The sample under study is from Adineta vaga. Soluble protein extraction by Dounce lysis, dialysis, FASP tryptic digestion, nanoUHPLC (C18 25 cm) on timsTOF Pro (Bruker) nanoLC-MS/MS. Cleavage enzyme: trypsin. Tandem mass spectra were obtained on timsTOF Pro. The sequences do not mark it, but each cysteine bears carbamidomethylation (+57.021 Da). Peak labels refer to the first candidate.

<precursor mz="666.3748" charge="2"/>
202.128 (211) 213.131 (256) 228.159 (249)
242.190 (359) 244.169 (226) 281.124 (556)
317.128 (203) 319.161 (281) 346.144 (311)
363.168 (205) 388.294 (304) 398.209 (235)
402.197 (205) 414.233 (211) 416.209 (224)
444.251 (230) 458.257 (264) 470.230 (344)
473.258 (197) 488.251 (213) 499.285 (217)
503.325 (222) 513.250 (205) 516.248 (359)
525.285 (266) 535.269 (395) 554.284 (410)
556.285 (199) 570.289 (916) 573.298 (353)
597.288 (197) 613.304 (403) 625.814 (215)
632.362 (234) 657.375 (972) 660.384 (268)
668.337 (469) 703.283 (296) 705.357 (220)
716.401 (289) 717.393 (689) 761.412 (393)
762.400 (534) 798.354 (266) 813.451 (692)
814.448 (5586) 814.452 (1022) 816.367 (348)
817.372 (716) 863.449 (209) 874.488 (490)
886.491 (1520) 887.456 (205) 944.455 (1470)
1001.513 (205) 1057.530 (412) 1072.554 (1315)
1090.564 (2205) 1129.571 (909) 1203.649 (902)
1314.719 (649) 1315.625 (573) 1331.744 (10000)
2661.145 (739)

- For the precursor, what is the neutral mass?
  Evaluating 2 × (m/z − 1.00728) gives 1330.735 Da.

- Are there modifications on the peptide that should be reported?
  No, none.

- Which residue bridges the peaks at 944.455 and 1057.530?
  The gap equals 113.075 and corresponds to leucine or isoleucine (L/I), which has a residue mass of 113.084.

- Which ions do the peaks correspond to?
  {"1331.744": "precursor", "1090.564": "y9", "944.455": "b8", "1072.554": "y9-H2O", "657.375": "precursor-H2O^2", "1203.649": "y10", "874.488": "y7", "1057.530": "b9", "761.412": "y6", "242.190": "b2", "388.294": "y3", "458.257": "b4", "632.362": "y5", "503.325": "y4"}

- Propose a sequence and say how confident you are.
  KISELEEDLKK
Confidence in the match: 0.99
Could also be: nothing close